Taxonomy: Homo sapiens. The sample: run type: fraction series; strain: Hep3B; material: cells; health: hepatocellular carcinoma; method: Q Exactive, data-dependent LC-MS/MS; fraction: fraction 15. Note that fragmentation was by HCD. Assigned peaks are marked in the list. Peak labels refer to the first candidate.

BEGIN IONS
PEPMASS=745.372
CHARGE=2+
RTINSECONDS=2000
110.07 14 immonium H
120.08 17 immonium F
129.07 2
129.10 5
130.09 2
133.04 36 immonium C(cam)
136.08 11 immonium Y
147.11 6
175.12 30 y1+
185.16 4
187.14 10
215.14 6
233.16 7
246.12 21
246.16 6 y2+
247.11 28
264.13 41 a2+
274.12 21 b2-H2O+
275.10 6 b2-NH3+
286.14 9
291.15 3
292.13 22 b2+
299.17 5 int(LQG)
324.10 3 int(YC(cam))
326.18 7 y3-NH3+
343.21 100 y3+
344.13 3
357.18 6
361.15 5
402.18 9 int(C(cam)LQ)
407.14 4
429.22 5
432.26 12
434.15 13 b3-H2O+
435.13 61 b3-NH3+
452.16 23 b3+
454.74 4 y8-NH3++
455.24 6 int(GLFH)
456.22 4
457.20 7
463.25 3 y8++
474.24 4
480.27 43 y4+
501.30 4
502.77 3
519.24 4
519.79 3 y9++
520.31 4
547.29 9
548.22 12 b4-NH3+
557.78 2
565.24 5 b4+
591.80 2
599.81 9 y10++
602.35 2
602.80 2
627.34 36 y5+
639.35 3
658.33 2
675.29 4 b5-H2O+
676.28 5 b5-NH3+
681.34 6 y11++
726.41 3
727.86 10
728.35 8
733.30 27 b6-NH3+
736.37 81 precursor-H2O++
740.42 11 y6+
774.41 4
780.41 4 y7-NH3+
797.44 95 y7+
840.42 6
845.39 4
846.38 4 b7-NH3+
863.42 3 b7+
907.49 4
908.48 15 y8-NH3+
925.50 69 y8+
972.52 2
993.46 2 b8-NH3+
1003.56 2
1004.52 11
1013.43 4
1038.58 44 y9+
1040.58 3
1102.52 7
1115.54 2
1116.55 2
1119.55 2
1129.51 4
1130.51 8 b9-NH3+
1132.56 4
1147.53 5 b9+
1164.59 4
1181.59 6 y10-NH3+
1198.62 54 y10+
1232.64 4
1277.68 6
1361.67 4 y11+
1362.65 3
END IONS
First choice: QYC(cam)LQGLFHPAR, near certain
PTMs: carbamidomethylation on C3
Elemental formula: C67H100N20O17S
Theoretical neutral mass: 1488.7296 Da
Bond coverage: 11 of 11
Protein match: Splicing factor 3B subunit 1 (SF3B1, O75533)
Protein positions: 1248-1259
Stretches of unproven order: none